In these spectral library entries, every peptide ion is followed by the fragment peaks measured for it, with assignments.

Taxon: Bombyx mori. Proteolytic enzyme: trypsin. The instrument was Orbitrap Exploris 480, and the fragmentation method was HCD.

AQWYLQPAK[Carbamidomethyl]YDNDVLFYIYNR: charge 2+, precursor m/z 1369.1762
200.103	0.47 [b2]
242.150	0.05 [int(LQ)]
277.156	0.04 [int(YL)]
289.162	0.06 [y2]
322.155	0.18 [int(WY-28)]
341.161	0.05
350.150	0.23 [int(WY)]
354.214	0.11 [int(PAK[Carbamidomethyl])]
386.183	0.56 [b3]
405.214	0.05 [int(YLQ)]
452.226	0.18 [y3]
461.183	0.05
463.235	0.10 [int(WYL)]
521.251	0.12 [a4]
549.246	0.28 [b4]
565.310	0.13 [y4]
574.267	0.05
591.294	0.07 [int(QWYL)]
617.310	0.05
634.335	0.09 [a5]
662.331	0.20 [b5]
728.374	0.16 [y5]
790.390	0.08 [b6]
875.442	0.14 [y6]
974.486	0.12 [y15^2+]
988.527	0.12 [y7]
1029.517	0.06 [y16-18^2+]
1030.008	0.12 [y16-17^2+]
1087.595	0.20 [y8]
1316.666	0.21 [y10]
1431.695	0.14 [y11]
1594.758	0.24 [y12]
1779.882	0.10 [y13]
1850.910	0.07 [y14]
1930.939	0.07 [y15-17]
1947.960	1.00 [y15]
1950.908	0.05
2058.998	0.12 [y16-17]
2076.023	0.11 [y16]
2189.107	0.09 [y17]
Probability correct: 0.90